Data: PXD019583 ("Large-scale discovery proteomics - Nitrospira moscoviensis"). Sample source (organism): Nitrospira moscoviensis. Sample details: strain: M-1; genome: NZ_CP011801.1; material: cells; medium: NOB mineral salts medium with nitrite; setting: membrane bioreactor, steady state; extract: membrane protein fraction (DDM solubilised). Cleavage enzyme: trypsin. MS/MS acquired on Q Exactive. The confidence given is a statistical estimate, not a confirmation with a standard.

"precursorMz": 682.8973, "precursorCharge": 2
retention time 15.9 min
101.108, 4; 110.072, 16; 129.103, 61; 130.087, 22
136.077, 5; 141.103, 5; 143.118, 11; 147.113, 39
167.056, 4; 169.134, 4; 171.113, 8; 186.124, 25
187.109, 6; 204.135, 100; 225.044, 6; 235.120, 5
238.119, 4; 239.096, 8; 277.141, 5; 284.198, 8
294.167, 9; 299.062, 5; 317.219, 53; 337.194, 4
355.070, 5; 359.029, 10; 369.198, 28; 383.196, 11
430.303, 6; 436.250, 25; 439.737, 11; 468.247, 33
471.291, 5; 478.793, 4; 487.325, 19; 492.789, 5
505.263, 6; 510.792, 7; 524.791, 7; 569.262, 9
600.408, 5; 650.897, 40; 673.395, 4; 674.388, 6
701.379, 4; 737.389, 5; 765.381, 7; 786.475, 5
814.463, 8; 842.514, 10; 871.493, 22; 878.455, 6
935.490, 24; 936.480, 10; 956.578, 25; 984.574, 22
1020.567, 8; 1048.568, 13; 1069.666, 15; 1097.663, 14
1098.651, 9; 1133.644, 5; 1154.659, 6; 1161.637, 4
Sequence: HRAGM(+15.99)PVLGILGK (confidence 99%)
PTMs: oxidation on M5
Theoretical neutral mass: 1363.7758 Da
Precursor error: +3.1 ppm
Backbone bonds with an ion: 8 of 12
Peak identities:
101.108 Imm-K
110.072 Imm-H
129.103 y1-H2O
130.087 y1-NH3
143.118 internal LG-CO
147.113 y1
171.113 internal LG
186.124 y2-H2O
187.109 y2-NH3
204.135 y2
277.141 b2-NH3
284.198 internal LGI
294.167 b2
317.219 y3
383.196 b7^2+
430.303 y4
439.737 b8^2+
468.247 b9^2+
487.325 y5
505.263 b5-CH4SO
524.791 b10^2+
569.262 b5
600.408 y6
650.897 prec-CH4SO^2+
674.388 prec-NH3^2+
737.389 a7
765.381 b7
871.493 b9-CH4SO
935.490 b9
984.574 b10-CH4SO
1048.568 b10
1097.663 b11-CH4SO